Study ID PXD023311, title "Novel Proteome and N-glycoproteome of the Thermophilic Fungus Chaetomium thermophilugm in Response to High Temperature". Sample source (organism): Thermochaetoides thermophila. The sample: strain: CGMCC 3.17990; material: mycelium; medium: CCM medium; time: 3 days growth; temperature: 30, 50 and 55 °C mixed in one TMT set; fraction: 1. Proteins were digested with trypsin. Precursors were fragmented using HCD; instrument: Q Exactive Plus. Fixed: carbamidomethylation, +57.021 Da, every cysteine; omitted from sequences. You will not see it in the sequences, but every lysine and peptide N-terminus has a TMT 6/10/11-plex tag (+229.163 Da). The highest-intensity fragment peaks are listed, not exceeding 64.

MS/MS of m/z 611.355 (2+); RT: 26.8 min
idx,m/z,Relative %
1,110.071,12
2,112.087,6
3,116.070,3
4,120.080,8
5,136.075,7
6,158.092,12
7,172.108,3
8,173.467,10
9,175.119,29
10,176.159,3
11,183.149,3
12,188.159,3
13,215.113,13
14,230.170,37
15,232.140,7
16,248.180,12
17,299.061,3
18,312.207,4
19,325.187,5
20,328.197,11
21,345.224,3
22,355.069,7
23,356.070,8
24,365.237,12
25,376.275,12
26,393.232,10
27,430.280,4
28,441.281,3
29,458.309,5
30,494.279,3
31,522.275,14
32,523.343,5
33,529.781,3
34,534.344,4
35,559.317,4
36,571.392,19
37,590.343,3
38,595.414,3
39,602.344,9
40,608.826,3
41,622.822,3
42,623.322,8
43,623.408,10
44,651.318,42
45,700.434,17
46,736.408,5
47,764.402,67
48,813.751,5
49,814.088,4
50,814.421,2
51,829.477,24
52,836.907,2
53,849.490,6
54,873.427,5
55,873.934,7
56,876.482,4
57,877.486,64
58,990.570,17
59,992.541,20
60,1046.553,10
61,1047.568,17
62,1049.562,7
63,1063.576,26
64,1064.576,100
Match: YEELLLGR (0.99)
Calculated mass: 1220.6968 Da
Share of listed intensity explained: 57%
Organism: Chaetomium thermophilum
Observed mass: 1220.695 Da
What each peak is:
175.119	y1
232.140	y2
345.224	y3
458.309	y4
571.392	y5
700.434	y6
829.477	y7
393.232	b1
522.275	b2
651.318	b3
764.402	b4
877.486	b5
990.570	b6
158.092	y1-NH3
215.113	y2-NH3
328.197	y3-NH3
441.281	y4-NH3
365.237	a1
494.279	a2
623.322	a3
736.408	a4
849.490	a5
602.344	precursor-H2O++
112.087	immonium R-NH3
136.075	immonium Y
230.170	cleaved tag